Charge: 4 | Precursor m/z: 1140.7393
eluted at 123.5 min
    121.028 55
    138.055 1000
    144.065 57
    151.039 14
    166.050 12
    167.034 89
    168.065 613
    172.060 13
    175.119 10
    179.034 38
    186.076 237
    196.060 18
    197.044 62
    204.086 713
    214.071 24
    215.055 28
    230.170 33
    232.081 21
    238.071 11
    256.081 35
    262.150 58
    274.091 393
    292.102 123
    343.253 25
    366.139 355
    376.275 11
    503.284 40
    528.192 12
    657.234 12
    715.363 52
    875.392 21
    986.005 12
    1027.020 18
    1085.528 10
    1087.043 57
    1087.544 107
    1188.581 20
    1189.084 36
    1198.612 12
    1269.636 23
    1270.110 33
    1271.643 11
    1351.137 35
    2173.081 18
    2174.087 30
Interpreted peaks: {"175.12": "y1+ +R", "262.15": "y2+ +S", "343.25": "b1+ +(tmt)-L", "503.28": "b2+ +C(cam)", "715.36": "b4+ +PD", "875.39": "b5+ +C(cam)", "1085.53": "b7+ +PL", "1198.61": "b8+ +L", "138.06": "oxonium HexNAc fragment", "144.07": "oxonium HexNAc fragment", "168.07": "oxonium HexNAc-2H2O", "186.08": "oxonium HexNAc-H2O", "204.09": "oxonium HexNAc", "366.14": "oxonium HexHexNAc", "528.19": "oxonium Hex2HexNAc", "1087.04": "Y1++", "1188.58": "Y2++", "2173.08": "Y1+", "230.17": "tag ion", "1087.54": "Y1++ isotope", "1189.08": "Y2++ isotope", "2174.09": "Y1+ isotope"}
ID: (tmt)-LC(cam)PDC(cam)PLLAPLNDSR with an N-glycan of about 2588 Da, composition not settled, taking the precursor as the M+2 isotope peak [0.90]
Observed mass: 4558.928 Da

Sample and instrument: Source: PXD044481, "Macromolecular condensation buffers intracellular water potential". The sample was prepared from Mus musculus. Protease for the digest: trypsin. Fragmentation: HCD; instrument: Q Exactive.